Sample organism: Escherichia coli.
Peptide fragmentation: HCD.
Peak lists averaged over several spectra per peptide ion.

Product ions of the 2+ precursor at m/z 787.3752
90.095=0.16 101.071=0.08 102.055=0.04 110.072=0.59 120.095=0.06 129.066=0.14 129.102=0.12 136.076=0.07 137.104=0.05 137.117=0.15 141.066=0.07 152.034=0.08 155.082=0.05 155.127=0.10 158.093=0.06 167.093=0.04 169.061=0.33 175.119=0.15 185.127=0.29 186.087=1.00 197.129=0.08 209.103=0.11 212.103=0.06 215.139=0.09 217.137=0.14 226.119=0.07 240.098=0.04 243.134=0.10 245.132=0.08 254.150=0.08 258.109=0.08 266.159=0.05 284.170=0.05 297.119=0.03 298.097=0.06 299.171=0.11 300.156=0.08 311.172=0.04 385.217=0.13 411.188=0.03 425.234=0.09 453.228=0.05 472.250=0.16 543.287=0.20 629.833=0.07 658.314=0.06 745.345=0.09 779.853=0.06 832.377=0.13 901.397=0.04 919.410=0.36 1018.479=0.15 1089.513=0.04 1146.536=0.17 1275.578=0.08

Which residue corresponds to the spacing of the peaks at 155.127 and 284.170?
The separation is 129.043, consistent with glutamate (E) at residue mass 129.043.

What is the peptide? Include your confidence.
{"GQIEGAVSSSDASTEK[Label:13C(6)15N(2)]": "99%"}

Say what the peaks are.
mz,ion
155.127,y1
284.170,y2
385.217,y3
472.250,y4
543.287,y5
658.314,y6
745.345,y7
832.377,y8
919.410,y9
1018.479,y10
1089.513,y11
1146.536,y12
1275.578,y13
186.087,b2
299.171,b3
137.117,y1-H2O
266.159,y2-H2O
901.397,y9-H2O
169.061,b2-NH3
411.188,b4-NH3
158.093,a2
129.066,int GA
215.139,int IE-CO
240.098,int EGA-H2O
243.134,int IE
258.109,int EGA
300.156,int IEG
101.071,imm Q
102.055,imm E

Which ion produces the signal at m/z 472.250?
m/z 472.250 corresponds to y4, i.e. the last 4 residues (STEK), charge 1+.